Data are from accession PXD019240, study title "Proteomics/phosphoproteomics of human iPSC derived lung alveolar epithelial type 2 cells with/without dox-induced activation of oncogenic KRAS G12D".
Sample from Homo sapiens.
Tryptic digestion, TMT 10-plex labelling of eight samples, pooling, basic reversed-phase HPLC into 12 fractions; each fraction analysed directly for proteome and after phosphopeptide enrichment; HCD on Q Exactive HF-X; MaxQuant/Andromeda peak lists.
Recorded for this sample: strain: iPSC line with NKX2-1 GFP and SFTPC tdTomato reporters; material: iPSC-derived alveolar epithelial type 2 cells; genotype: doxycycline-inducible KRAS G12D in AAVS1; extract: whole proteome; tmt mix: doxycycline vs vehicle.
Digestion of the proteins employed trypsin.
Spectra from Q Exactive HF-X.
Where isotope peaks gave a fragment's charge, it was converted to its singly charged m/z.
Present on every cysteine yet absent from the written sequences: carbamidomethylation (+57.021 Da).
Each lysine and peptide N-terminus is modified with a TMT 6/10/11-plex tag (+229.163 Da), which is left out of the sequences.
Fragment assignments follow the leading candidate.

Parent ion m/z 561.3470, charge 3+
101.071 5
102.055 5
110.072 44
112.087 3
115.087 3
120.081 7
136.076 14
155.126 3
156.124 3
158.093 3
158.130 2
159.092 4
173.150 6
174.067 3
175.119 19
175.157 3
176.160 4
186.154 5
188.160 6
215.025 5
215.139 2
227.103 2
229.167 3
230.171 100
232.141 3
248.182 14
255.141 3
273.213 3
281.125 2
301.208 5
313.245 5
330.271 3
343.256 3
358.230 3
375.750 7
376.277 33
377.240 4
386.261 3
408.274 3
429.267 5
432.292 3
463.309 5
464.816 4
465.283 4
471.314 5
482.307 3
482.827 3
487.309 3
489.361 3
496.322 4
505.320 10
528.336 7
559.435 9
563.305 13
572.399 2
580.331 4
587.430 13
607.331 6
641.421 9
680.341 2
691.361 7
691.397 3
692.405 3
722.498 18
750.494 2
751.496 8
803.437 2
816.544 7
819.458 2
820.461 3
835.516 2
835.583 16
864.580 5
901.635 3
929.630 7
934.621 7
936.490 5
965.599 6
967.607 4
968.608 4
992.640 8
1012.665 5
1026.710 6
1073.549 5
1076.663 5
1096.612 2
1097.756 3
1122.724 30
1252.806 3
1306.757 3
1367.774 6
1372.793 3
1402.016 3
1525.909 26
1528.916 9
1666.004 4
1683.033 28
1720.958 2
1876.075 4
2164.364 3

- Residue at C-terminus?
  The residue is lysine (K).

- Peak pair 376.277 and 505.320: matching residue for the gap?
  The interval measures 129.043 and matches glutamate (E), residue mass 129.043.

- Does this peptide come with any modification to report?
  No, there is none to report.

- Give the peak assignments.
  376.277  y1 +K
505.320  y2 +E
691.397  y3 +W
819.458  y4 +Q
587.430  b1 +K
750.494  b2 +Y
375.750  b2++
432.292  b3++ +I
496.322  b4++ +Q
1306.757  b6 +WE
487.309  y2-H2O
559.435  a1
722.498  a2
835.583  a3
101.071  imm. Q
102.055  imm. E
136.076  imm. Y
159.092  imm. W
230.171  whole tag

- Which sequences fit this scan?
  1. KYIQWEK (confident, 99%)

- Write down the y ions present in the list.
  y1, y2, y3 and y4.

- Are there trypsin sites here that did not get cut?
  1 skipped, after K1.